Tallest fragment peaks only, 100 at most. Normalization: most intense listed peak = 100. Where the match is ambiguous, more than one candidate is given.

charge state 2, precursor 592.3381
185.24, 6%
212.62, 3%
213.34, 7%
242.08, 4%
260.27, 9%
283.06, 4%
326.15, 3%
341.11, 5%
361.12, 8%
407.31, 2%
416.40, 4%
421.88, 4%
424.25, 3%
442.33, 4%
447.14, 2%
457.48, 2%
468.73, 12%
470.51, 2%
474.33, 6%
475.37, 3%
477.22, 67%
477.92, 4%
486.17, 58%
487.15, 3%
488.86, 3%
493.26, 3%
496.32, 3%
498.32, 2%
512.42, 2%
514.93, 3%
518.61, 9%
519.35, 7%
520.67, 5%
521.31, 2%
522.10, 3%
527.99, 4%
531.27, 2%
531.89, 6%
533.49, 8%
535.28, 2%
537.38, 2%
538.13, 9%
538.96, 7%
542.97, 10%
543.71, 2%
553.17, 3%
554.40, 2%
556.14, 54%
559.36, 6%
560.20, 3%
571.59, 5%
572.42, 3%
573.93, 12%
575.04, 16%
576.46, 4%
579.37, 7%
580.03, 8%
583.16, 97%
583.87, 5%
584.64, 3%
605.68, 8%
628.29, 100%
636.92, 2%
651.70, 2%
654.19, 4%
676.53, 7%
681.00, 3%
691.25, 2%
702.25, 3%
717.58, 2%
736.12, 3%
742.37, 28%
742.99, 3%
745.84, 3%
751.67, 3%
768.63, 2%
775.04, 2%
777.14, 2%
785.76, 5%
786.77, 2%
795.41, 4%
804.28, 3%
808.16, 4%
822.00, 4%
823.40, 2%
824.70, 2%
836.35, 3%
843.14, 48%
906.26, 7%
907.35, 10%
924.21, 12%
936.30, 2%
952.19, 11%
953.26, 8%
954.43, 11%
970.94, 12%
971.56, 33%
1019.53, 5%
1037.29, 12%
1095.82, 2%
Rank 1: VLQTNPDGVLK, probability 99%
Formula: C52H90N14O17; Mass error: +0.7 ppm; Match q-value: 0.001; Protein: Os01g0583200 protein (Os01g0583200, Q5ZB81); Position in protein: 243-253; Species: Oryza sativa; Precursor neutral mass: 1182.662 Da
Annotated peaks:
ion	m/z
y2-H2O+	242.08
y2+	260.27
b4-H2O+	424.25
y9-H2O++	477.22
y9++	486.17
y5+	531.27
b5-H2O+	538.13
y10++	542.97
b5+	556.14
p-H2O++	583.16
y6+	628.29
y7+	742.37
y8+	843.14
b9-H2O+	906.26
b9-NH3+	907.35
b9+	924.21
y9-NH3+	954.43
y9+	971.56
b10-H2O+	1019.53
b10+	1037.29

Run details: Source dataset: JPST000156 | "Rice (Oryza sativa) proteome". Sample origin: Oryza sativa. Sample details: material: undifferentiated cultured cells; extract: tryptic digest; fraction: SCX fraction 2. The protease used was trypsin. Instrument of acquisition: LTQ Orbitrap. The fragment scans are low resolution (about ±0.5 m/z).